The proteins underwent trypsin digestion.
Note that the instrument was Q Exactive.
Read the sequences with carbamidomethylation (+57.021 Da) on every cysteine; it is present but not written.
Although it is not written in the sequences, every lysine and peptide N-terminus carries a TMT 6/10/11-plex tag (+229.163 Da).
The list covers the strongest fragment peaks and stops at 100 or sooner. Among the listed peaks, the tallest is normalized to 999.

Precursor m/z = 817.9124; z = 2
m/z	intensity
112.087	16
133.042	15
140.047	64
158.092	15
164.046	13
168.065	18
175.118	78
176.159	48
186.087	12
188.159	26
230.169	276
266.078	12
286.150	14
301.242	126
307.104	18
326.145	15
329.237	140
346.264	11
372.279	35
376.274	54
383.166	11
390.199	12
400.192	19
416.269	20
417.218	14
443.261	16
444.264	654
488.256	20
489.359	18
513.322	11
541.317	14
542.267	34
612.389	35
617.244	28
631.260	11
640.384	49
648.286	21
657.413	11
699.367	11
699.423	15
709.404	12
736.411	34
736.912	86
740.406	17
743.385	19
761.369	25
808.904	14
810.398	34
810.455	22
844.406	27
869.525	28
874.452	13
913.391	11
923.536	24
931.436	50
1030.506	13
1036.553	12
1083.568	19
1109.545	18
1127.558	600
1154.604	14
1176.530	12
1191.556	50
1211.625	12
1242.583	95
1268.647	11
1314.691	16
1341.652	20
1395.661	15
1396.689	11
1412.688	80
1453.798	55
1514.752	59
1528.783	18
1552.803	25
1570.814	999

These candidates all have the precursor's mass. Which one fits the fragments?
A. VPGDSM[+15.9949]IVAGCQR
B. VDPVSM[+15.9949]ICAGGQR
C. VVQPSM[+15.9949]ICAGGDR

The answer is B. How many b and y ions does each candidate match? 2 for A, 11 for B and 2 for C.

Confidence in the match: very strong, 99%
Fragment matches:
444.264  b2
1127.558  y11-CH4SO
230.169  intact tag
329.237  b1
301.242  a1
1242.583  y12-CH4SO
175.118  y1
1191.556  y11
931.436  y9-CH4SO
640.384  b4
612.389  a4
844.406  y8-CH4SO
761.369  y7
923.536  b7-CH4SO
810.455  b6-CH4SO
648.286  y6
488.256  y5
416.269  a2
400.192  y4-NH3
1083.568  b8-CH4SO
112.087  R-NH3 immonium
133.042  C(cam) immonium
158.092  y1-NH3
1154.604  b9-CH4SO
541.317  b3
417.218  y4
286.150  y2-NH3
808.904  prec-H2O++
874.452  b6
1030.506  y10-CH4SO
709.404  b5-H2O
186.087  internal AGG
1211.625  b10-CH4SO
631.260  y6-NH3
1268.647  b11-CH4SO
513.322  a3